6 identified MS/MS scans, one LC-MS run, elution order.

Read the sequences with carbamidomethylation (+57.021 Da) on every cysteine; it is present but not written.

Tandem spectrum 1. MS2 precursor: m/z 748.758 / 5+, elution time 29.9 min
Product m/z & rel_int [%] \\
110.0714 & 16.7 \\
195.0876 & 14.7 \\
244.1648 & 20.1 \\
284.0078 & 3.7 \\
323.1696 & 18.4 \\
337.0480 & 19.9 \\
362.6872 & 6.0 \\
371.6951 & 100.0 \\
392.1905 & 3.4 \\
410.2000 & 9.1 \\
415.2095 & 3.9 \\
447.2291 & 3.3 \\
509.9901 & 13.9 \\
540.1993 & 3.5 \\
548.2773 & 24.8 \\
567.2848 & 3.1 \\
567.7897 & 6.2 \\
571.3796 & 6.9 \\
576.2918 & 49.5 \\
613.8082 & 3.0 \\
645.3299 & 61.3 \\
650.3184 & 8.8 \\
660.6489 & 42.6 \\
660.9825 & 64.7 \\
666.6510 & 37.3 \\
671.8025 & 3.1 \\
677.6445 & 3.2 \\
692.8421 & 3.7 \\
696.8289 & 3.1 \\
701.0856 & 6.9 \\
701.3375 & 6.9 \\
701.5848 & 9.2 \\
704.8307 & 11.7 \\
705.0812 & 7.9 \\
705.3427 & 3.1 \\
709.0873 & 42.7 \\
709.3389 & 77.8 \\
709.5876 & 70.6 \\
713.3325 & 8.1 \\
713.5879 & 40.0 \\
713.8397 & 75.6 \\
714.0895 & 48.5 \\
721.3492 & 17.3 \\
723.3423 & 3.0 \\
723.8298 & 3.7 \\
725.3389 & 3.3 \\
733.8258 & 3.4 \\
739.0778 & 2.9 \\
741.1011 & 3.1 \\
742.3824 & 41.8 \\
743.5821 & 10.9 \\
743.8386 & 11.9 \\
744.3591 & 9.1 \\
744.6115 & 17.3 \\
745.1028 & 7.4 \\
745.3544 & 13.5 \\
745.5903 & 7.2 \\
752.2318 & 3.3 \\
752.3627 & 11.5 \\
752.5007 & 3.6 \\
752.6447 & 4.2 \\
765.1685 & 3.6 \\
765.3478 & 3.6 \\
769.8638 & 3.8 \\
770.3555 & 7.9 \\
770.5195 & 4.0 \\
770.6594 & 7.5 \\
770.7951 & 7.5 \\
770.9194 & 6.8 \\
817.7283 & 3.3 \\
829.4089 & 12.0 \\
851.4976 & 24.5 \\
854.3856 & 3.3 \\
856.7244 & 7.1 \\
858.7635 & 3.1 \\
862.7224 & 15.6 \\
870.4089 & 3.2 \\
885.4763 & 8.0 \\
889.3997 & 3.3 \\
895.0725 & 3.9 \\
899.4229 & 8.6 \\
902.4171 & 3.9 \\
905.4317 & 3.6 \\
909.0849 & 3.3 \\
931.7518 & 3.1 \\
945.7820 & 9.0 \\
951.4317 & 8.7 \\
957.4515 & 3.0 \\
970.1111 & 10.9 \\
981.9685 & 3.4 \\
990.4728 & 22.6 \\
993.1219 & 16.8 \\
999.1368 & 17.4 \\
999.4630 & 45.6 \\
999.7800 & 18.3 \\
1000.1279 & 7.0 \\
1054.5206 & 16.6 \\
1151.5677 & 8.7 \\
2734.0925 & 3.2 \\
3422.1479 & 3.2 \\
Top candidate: [Acetyl]-SLGPAEFQGASQRCLQLGACLQSSPPGASPPTGTNR
Estimated probability: 90%
Calculated mass: 3738.7842 Da; Observed mass: 3738.754 Da; Residues the ladder does not order: S1-F7, Q8-G18, A19-S24, P26-A28, G33-R36
Interpreted peaks:
323.1696 y6²⁺
362.6872 y7-H2O²⁺
371.6951 y7²⁺
410.2000 int(PPGAS)
415.2095 y8²⁺
447.2291 y4
548.2773 y5
567.2848 y12-H2O²⁺
576.2918 y12²⁺
645.3299 y6
742.3824 y7
744.3591 b7
745.3544 precursor-NH3⁵⁺
829.4089 y8
899.4229 y18²⁺
1054.5206 y11
1151.5677 y12

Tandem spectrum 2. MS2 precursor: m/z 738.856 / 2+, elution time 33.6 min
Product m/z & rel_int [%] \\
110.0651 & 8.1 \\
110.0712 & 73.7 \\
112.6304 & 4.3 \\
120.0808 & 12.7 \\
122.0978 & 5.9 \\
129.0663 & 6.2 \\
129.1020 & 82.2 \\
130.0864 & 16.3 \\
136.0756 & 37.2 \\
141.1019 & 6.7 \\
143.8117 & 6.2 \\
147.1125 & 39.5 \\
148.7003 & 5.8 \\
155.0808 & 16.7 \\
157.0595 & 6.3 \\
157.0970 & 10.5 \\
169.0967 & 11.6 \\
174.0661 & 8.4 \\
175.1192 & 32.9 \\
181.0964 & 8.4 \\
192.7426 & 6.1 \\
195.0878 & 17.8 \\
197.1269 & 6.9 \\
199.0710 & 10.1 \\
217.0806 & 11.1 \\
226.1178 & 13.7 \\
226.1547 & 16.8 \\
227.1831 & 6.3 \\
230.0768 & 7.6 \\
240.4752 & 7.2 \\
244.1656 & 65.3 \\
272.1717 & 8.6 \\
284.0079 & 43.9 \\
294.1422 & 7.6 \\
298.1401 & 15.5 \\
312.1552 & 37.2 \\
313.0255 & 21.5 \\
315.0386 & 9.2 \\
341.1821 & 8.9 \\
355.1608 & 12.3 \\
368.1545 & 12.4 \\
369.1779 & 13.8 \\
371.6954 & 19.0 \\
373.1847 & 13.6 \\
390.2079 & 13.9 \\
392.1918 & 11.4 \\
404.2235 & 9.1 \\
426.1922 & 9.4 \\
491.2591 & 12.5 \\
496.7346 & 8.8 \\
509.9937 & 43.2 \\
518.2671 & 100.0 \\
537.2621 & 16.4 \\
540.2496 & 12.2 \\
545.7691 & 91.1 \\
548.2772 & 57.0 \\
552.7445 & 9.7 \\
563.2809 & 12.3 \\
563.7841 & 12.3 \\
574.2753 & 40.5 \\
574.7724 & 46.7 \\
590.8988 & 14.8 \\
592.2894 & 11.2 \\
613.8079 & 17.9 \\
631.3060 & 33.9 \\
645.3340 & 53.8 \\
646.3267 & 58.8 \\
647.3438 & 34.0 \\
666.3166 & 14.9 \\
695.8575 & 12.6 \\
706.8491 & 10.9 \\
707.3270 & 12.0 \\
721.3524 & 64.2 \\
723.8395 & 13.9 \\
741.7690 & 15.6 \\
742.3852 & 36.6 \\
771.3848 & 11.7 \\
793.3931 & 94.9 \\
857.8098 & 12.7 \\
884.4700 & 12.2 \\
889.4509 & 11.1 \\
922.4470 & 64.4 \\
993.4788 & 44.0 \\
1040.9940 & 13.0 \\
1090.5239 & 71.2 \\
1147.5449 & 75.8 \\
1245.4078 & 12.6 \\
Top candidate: Q[Deamidated]SLGPAEFQGASQR
Estimated probability: 99%
Calculated mass: 1475.7005 Da; Observed mass: 1475.697 Da; Residues the ladder does not order: Q1-S2, G10-A11, S12-Q13
Interpreted peaks:
120.0808 F immonium
175.1192 y1
199.0710 b2-H2O
217.0806 b2
226.1178 int(GPA)
298.1401 int(PAE)
312.1552 b3-H2O
355.1608 int(GPAE)
369.1779 b4-H2O
373.1847 y3-NH3
390.2079 y3
518.2671 y5
537.2621 b6-H2O
545.7691 y10²⁺
574.2753 y11²⁺
574.7724 y11²⁺ M+1
646.3267 y6
666.3166 b7-H2O
793.3931 y7
922.4470 y8
993.4788 y9
1090.5239 y10
1147.5449 y11

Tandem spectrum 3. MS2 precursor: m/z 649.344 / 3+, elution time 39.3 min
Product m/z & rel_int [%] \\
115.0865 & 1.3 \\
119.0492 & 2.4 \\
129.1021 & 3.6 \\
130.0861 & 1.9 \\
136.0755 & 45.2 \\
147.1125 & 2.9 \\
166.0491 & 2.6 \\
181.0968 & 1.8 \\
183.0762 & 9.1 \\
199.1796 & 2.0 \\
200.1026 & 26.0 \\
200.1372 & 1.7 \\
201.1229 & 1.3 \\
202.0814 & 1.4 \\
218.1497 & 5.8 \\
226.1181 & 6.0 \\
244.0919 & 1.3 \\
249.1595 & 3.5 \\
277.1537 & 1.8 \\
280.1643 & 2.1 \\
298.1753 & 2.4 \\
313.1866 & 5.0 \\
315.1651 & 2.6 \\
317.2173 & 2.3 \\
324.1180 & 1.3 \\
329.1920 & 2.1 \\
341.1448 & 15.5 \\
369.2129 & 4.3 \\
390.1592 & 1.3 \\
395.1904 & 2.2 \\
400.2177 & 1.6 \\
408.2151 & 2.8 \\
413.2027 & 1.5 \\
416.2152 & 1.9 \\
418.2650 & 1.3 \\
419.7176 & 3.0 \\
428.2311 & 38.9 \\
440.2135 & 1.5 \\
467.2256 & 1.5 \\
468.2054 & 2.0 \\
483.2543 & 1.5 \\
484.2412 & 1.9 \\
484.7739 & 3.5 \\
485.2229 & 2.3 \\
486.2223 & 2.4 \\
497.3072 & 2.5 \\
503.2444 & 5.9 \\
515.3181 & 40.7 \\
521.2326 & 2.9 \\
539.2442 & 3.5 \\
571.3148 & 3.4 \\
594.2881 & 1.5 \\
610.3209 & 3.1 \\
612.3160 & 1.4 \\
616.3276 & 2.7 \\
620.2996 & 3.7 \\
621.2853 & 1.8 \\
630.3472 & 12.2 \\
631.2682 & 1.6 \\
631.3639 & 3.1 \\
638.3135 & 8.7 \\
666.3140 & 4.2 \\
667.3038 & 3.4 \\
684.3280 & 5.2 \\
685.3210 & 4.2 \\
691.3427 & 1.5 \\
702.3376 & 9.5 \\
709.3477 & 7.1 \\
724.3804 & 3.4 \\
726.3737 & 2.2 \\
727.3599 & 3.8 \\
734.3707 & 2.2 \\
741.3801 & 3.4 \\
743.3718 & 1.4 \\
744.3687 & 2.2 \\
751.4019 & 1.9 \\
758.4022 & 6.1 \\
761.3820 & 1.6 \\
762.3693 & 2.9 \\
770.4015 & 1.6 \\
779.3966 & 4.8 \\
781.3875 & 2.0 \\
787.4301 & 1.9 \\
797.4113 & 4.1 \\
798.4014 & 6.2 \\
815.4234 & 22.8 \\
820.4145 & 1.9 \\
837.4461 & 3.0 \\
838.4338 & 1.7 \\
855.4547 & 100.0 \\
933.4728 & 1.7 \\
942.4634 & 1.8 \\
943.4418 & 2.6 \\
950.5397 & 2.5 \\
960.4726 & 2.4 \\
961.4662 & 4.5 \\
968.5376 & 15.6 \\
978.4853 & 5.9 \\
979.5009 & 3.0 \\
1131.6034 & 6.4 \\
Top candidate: AQISTSNLYLPQDPTVAK
Estimated probability: 99%
Calculated mass: 1945.0157 Da; Observed mass: 1945.010 Da; Residues the ladder does not order: A1-Q2, T5-N7
Interpreted peaks:
129.1021 y1-H2O
130.0861 y1-NH3
136.0755 Y immonium
147.1125 y1
183.0762 b2-NH3
200.1026 b2
200.1372 y2-H2O
201.1229 y2-NH3
202.0814 int(SN)
218.1497 y2
226.1181 int(PQ)
244.0919 int(QD)
249.1595 y5-H2O²⁺
277.1537 int(LY)
280.1643 int(PTV-H2O)
298.1753 int(PTV)
313.1866 b3
315.1651 int(SNL)
317.2173 y3
341.1448 int(PQD)
369.2129 int(PTVA)
390.1592 int(STSN)
400.2177 b4
413.2027 int(DPTV)
416.2152 int(TSNL)
418.2650 y4
419.7176 y8-NH3²⁺
428.2311 y8²⁺
483.2543 b5-H2O
484.2412 b5-NH3
484.7739 y9²⁺
497.3072 y5-H2O
515.3181 y5
539.2442 int(PQDPT)
630.3472 y6
638.3135 int(PQDPTV)
684.3280 b7-H2O
702.3376 b7
741.3801 y7-NH3
758.4022 y7
787.4301 a8
797.4113 b8-H2O
798.4014 b8-NH3
815.4234 b8
837.4461 y8-H2O
838.4338 y8-NH3
855.4547 y8
960.4726 b9-H2O
961.4662 b9-NH3
968.5376 y9
978.4853 b9
1131.6034 y10

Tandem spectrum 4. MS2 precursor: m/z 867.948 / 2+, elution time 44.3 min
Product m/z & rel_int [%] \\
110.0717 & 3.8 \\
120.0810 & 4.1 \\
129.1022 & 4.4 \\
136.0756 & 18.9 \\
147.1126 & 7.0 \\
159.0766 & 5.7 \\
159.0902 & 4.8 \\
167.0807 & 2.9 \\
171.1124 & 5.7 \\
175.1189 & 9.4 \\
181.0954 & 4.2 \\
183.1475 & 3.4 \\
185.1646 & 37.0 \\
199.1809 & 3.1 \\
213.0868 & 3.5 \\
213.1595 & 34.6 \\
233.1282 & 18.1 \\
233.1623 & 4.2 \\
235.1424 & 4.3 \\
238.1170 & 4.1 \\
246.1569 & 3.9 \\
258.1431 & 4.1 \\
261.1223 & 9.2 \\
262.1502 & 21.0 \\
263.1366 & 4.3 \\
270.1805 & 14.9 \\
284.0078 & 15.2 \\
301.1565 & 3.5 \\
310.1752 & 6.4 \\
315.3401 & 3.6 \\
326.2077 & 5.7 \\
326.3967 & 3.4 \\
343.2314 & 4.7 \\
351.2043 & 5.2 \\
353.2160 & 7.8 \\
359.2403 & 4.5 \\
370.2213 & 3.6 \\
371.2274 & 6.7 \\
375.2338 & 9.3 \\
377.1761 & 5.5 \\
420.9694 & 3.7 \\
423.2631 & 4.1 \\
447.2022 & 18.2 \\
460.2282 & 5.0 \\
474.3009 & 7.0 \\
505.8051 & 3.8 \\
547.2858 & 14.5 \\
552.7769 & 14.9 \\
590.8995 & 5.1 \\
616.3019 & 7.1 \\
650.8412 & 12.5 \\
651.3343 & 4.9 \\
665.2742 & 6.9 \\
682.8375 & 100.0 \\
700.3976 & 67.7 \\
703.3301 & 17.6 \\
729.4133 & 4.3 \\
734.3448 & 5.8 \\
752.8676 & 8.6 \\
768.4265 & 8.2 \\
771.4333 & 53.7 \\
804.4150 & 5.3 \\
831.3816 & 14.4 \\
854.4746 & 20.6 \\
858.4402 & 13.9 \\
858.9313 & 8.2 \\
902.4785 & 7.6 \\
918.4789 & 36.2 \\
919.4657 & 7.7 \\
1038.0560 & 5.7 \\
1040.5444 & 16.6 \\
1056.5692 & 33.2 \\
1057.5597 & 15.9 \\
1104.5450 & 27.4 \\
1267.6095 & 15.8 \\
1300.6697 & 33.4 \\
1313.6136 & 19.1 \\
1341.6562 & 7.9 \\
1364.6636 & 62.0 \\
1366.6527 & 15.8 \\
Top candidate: LVGTPYWM[Oxidation]APEVISR
Estimated probability: 99%
Calculated mass: 1733.8811 Da; Observed mass: 1733.881 Da; Residues the ladder does not order: L1-V2, W7-M8, P10-E11
Interpreted peaks:
136.0756 Y immonium
159.0766 int(GT)
159.0902 W immonium
175.1189 y1
185.1646 a2
213.1595 b2
233.1282 int(PY-CO)
258.1431 int(VGT)
261.1223 int(PY)
262.1502 y2
270.1805 b3
343.2314 a4
353.2160 b4-H2O
371.2274 b4
375.2338 y3
447.2022 int(PYW)
474.3009 y4
552.7769 y9²⁺
665.2742 int(PYWM[Oxidation]A)
682.8375 y11²⁺
700.3976 y6
752.8676 y13-H2O²⁺
771.4333 y7
854.4746 y8-CH4SO
1040.5444 y9-CH4SO
1104.5450 y9
1267.6095 y10
1300.6697 y11-CH4SO
1364.6636 y11

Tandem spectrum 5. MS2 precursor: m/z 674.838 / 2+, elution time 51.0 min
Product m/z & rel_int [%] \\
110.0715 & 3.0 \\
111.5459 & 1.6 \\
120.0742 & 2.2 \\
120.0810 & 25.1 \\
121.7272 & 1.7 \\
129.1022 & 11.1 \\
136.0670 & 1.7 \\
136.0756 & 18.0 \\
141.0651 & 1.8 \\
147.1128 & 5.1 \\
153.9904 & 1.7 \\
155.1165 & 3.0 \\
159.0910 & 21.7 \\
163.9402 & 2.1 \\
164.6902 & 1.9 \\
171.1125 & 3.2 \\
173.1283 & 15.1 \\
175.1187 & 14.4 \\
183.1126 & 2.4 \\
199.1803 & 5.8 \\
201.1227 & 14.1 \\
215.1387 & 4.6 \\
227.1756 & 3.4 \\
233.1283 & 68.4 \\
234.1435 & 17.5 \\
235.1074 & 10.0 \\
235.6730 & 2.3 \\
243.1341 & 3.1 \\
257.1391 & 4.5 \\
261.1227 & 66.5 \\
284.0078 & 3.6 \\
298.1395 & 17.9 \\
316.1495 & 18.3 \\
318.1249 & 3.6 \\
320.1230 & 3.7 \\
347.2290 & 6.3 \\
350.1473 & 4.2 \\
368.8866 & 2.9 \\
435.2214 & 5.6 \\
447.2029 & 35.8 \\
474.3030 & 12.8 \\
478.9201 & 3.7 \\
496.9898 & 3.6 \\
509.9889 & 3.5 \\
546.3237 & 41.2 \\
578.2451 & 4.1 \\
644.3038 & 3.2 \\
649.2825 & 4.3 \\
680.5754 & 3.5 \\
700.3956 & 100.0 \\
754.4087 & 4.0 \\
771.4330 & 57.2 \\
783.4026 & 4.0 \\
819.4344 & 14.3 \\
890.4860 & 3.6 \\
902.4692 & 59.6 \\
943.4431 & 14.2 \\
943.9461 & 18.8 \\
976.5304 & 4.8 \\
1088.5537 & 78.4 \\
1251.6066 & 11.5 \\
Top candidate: PYWMAPEVISR
Estimated probability: 99%
Calculated mass: 1347.6645 Da; Observed mass: 1347.661 Da; Residues the ladder does not order: P6-E7, V8-S10
Interpreted peaks:
136.0756 Y immonium
159.0910 W immonium
173.1283 int(IS-CO)
175.1187 y1
183.1126 int(IS-H2O)
201.1227 int(IS)
233.1283 a2
261.1227 b2
298.1395 int(APE)
318.1249 int(WM)
350.1473 int(YW)
447.2029 b3
474.3030 y4
578.2451 b4
649.2825 b5
700.3956 y6
754.4087 y7-NH3
771.4330 y7
902.4692 y8
1088.5537 y9
1251.6066 y10

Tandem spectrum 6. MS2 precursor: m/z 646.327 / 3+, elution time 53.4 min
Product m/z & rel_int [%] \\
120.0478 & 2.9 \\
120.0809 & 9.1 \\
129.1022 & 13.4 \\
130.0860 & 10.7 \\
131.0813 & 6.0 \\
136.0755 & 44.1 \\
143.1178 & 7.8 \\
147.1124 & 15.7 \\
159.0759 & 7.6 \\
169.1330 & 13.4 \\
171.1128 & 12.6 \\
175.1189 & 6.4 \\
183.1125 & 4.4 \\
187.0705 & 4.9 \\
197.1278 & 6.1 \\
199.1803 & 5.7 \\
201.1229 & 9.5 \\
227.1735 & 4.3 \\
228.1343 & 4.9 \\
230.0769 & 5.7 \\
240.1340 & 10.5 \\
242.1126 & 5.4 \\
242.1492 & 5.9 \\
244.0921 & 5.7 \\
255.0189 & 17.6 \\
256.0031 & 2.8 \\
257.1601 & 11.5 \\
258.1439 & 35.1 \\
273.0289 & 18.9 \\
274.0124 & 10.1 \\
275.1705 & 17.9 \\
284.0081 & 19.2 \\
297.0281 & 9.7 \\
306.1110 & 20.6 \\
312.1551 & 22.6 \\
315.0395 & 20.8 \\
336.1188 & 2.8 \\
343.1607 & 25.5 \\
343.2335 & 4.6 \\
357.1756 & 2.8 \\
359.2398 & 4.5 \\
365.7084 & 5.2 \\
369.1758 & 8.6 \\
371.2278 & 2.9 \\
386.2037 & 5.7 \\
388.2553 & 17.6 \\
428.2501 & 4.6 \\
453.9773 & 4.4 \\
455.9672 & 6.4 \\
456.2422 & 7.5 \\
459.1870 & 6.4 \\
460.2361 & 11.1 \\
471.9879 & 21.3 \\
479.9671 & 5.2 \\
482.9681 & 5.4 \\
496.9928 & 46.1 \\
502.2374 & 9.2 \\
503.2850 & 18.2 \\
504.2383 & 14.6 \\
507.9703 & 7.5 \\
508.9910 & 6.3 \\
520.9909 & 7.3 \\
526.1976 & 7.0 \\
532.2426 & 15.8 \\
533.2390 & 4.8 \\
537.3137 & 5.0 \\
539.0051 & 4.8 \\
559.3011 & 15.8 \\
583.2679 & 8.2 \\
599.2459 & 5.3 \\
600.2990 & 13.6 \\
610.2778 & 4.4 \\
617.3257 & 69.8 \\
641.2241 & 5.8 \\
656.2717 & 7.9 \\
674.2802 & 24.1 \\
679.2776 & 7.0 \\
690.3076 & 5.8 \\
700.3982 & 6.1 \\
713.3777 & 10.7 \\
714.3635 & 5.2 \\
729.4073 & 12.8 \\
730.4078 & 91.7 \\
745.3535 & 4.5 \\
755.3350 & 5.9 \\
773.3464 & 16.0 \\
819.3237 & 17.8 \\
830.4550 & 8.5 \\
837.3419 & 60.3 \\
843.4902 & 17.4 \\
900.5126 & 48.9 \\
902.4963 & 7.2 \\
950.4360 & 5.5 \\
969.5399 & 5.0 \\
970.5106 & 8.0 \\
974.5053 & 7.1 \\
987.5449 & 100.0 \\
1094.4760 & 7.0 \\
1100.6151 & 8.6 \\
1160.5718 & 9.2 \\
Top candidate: SAM[Oxidation]PVDGYISGLLNDIQK
Estimated probability: 99%
Calculated mass: 1935.9612 Da; Observed mass: 1935.959 Da; Residues the ladder does not order: S1-A2, P4-G7
Interpreted peaks:
129.1022 y1-H2O
130.0860 y1-NH3
131.0813 a2
136.0755 Y immonium
143.1178 int(GL-CO)
147.1124 y1
159.0759 b2
169.1330 int(PV-CO)
171.1128 int(GL)
183.1125 int(IS-H2O)
197.1278 int(PV)
199.1803 int(LL-CO)
201.1229 int(IS)
227.1735 int(LL)
228.1343 int(LN)
230.0769 int(ND)
242.1126 b3-CH4SO
242.1492 int(IQ)
257.1601 y2-H2O
258.1439 y2-NH3
275.1705 y2
306.1110 b3
312.1551 int(PVD)
336.1188 int(DGY)
343.1607 int(LND)
357.1756 int(DIQ)
365.7084 y6²⁺
369.1758 int(PVDG)
371.2278 y3-NH3
388.2553 y3
456.2422 int(LLND)
459.1870 int(M[Oxidation]PVD)
503.2850 y4
532.2426 int(PVDGY)
599.2459 b6-H2O
600.2990 y5-NH3
610.2778 b7-CH4SO
617.3257 y5
656.2717 b7-H2O
674.2802 b7
713.3777 y6-NH3
730.4078 y6
773.3464 b8-CH4SO
837.3419 b8
843.4902 y7
900.5126 y8
969.5399 y9-H2O
970.5106 y9-NH3
987.5449 y9
1094.4760 b11

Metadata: The sample was prepared from Homo sapiens. Ion dissociation was performed by HCD.